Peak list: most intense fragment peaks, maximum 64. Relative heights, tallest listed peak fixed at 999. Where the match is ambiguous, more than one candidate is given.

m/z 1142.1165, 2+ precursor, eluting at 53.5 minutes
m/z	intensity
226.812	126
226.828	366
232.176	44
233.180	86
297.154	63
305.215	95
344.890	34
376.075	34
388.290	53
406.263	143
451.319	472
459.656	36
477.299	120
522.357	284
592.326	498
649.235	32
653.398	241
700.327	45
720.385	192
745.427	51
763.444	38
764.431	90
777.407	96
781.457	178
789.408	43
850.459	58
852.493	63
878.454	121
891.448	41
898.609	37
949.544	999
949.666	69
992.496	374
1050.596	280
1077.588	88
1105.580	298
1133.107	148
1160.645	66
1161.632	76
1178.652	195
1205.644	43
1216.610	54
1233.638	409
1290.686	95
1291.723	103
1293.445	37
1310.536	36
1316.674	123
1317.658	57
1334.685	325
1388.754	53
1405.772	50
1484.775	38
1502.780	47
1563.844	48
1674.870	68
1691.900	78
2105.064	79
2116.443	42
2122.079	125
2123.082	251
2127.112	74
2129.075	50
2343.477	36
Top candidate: [TMTpro]-TADQGTNIQTPAQMAK[TMTpro]
Confidence: 99%
Alternatives: none found
Elemental formula: C84[13C]14H165N23[15N]4O32S | Calculated monoisotopic mass: 2282.2186 Da | Error: -0.1 ppm | Share of listed intensity explained: 77% | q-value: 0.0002 | Neutral mass: 2282.218 Da
Explained peaks:
297.154  int(PAQ)
305.215  tag ion
406.263  b1
451.319  y1
477.299  b2
522.357  y2
592.326  b3
653.398  y3
720.385  b4
763.444  y4-H2O
764.431  y4-NH3
777.407  b5
781.457  y4
850.459  a6
852.493  y5
878.454  b6
949.544  y6
992.496  b7
1050.596  y7
1077.588  a8
1105.580  b8
1133.107  p-H2O^2+
1160.645  y8-H2O
1161.632  y8-NH3
1178.652  y8
1205.644  a9
1216.610  b9-NH3
1233.638  b9
1316.674  b10-H2O
1317.658  b10-NH3
1334.685  b10
1388.754  y10-NH3
1405.772  y10
1484.775  b12-H2O
1502.780  b12
1563.844  y12
1674.870  y13-NH3
1691.900  y13

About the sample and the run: The sample was digested using trypsin. The measurements were made on Orbitrap Fusion Lumos.